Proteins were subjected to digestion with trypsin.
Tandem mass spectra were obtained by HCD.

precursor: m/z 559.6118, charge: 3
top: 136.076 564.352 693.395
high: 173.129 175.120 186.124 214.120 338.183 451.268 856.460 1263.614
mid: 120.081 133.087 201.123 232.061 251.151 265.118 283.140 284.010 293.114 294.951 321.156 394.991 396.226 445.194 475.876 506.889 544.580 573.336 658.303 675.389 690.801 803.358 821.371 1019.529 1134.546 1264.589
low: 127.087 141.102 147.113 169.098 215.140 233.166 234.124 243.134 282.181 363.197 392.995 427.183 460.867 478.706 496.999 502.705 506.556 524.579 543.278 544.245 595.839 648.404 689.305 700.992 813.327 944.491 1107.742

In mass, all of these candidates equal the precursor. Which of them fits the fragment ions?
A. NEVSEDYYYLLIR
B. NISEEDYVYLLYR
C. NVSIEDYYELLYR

C, that is, NVSIEDYYELLYR. Matched fragment ions of the b and y series: 1 for A, 4 for B and 12 for C.

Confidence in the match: 0.99
Peak annotations:
136.076  immonium Y
173.129  internal-SI-CO
175.120  y1
186.124  a2
201.123  internal-SI
214.120  b2
215.140  internal-IE-CO
243.134  internal-IE
265.118  internal-YE-CO
283.140  b3-H2O
293.114  internal-YE
321.156  y2-NH3
338.183  y2
396.226  b4-H2O
445.194  internal-SIED
451.268  y3
543.278  b5
564.352  y4
658.303  b6
675.389  y5-H2O
693.395  y5
803.358  b7-H2O
821.371  b7
856.460  y6
1019.529  y7
1134.546  y8